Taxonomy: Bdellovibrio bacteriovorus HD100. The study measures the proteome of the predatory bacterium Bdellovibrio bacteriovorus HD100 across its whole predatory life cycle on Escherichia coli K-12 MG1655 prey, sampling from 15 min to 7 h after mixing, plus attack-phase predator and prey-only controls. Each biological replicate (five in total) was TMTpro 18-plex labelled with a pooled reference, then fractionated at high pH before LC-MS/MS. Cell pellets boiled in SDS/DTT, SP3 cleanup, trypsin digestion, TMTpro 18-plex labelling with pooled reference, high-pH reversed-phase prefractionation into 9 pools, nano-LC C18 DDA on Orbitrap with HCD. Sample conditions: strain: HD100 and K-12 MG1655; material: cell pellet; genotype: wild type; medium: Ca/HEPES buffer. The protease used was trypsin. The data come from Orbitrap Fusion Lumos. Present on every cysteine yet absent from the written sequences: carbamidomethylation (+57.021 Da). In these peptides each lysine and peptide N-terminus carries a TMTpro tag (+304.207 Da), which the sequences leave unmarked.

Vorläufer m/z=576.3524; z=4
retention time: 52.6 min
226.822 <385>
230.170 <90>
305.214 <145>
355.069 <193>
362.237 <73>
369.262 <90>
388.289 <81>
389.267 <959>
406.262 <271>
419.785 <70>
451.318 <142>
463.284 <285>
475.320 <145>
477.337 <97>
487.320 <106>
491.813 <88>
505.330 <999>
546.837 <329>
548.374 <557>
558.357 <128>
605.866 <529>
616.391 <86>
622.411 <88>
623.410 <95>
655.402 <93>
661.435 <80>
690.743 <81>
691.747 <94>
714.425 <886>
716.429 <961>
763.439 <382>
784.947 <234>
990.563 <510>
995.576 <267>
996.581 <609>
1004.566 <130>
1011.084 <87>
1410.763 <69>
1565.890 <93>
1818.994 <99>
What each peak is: 226.822 y3+++ | 389.267 y4++ | 546.837 y7++ | 1565.890 y12 | 369.262 b1++ | 419.785 b2++ | 491.813 b4++ | 605.866 b6++ | 655.402 b7++ | 763.439 b9++ | 661.435 y3-NH3 | 305.214 intact tag
Proposed sequence: KTSGIDVTDVAKR
Reliability: 99%
Runners-up: nothing close
PTMs: only the fixed ones | Calculated mass: 2301.3838 Da | Precursor mass error: -1.4 ppm | Explained intensity: 30% | Protein match: Glycine dehydrogenase (decarboxylating) (gcvP, Q6MPZ6) | Position in protein: 821-833 | Organism: Bdellovibrio bacteriovorus | Measured neutral mass: 2301.380 Da | Residues the ladder does not order: S3-G4, I5-D6, T8-D9, A11-R13